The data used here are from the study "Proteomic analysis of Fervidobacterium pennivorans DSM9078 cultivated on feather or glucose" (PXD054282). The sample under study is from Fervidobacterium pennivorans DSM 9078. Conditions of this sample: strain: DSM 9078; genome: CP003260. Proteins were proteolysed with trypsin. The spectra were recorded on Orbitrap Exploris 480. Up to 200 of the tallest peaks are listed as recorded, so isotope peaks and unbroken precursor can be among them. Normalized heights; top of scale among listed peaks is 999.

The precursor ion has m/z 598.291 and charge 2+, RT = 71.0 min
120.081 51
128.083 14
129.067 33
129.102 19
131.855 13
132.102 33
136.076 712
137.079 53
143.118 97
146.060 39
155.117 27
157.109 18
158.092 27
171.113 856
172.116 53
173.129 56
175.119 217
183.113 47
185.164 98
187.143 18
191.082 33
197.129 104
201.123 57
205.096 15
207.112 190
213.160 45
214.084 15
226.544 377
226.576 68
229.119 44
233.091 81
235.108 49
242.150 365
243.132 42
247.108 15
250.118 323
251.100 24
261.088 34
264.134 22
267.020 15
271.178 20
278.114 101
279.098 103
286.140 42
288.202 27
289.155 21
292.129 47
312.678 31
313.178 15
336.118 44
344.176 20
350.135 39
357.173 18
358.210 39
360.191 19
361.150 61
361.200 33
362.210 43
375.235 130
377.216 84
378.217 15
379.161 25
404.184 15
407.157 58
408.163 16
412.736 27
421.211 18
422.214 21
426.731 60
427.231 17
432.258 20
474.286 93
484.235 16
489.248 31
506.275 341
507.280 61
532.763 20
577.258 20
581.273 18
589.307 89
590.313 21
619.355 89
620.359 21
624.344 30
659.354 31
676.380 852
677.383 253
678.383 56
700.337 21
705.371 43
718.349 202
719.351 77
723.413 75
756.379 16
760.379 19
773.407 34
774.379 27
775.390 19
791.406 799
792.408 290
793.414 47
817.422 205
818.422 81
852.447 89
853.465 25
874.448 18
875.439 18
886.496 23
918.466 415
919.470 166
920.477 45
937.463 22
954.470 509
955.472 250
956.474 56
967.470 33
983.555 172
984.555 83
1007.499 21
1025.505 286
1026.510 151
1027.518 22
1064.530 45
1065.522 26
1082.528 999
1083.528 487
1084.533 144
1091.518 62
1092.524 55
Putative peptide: NYTVEDIWR 99%
PTMs: none
Molecular formula: C54H78N14O17
Theoretical neutral mass: 1194.5669 Da
Source protein: Metal-dependent carboxypeptidase (Ferpe_0864, H9UBT5)
Location: 316-324
Neutral mass: 1194.567 Da
Order taken from the database: N1-Y2
Labelled peaks: imm. Y 136.076, imm. Y 13C 137.079, y1-H2O 157.109, y1-NH3 158.092, y1 175.119, a2 250.118, b2-NH3 261.088, b2 278.114, y2-NH3 344.176, b3-H2O 361.150, y2 361.200, b3 379.161, y3 474.286, y8-NH3 2+ 532.763, y4 589.307, y4 13C 590.313, y5-H2O 700.337, y5 718.349, y5 13C 719.351, y6 817.422, y6 13C 818.422, y7 918.466, y7 13C 919.470, y7 13C2 920.477
Another precursor seems to contribute: IGAYDGIMSLR (2+), giving b2 171.113, b3 242.150, y2 288.202, y3 375.235, y4 506.275, b6 577.258, y6 676.380, y7 791.406, y8 954.470, y9 1025.505, y10 1082.528